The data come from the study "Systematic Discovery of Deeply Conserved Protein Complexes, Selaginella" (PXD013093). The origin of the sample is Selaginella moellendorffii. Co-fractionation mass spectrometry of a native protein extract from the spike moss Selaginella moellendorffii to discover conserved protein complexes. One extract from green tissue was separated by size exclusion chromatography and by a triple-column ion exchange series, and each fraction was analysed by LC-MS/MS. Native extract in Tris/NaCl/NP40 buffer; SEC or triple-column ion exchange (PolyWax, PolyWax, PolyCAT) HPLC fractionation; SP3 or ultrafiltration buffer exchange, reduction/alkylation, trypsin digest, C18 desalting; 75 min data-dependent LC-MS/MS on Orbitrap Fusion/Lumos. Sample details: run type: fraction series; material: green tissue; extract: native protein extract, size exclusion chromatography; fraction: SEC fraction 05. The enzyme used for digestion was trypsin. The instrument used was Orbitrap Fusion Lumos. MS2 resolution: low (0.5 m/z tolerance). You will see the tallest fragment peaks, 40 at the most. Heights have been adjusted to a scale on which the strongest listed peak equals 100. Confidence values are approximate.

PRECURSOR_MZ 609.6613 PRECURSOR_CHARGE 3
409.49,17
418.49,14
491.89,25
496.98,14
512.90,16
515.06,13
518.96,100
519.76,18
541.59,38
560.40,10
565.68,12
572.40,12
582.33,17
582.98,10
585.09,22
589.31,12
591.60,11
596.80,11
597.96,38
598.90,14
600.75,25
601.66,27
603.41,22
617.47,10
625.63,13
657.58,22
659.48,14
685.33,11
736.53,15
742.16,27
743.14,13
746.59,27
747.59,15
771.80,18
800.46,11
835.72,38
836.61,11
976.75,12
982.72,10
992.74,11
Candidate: HVAEADIVFVSVNTPTK
P(correct): 0.90
Chemical formula: C82H131N21O26 | Precursor error: +2.5 ppm | Bonds covered: 7 of 16 | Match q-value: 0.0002 | Species: Selaginella moellendorffii
Peak labels:
409.49,17 [?]
418.49,14 [b_8^2]
491.89,25 [b_9^2]
496.98,14 [y_9^2]
512.90,16 [?]
515.06,13 [?]
518.96,100 [?]
519.76,18 [?]
541.59,38 [b_10^2]
560.40,10 [y_5]
565.68,12 [?]
572.40,12 [?]
582.33,17 [?]
582.98,10 [?]
585.09,22 [b_11^2]
589.31,12 [?]
591.60,11 [?]
596.80,11 [?]
597.96,38 [?]
598.90,14 [?]
600.75,25 [?]
601.66,27 [?]
603.41,22 [?]
617.47,10 [?]
625.63,13 [b_12-H2O^2]
657.58,22 [?]
659.48,14 [y_6]
685.33,11 [?]
736.53,15 [b_7]
742.16,27 [b_14^2]
743.14,13 [?]
746.59,27 [y_7]
747.59,15 [y_7 M+1]
771.80,18 [?]
800.46,11 [?]
835.72,38 [b_8]
836.61,11 [b_8 M+1]
976.75,12 [?]
982.72,10 [b_9]
992.74,11 [y_9]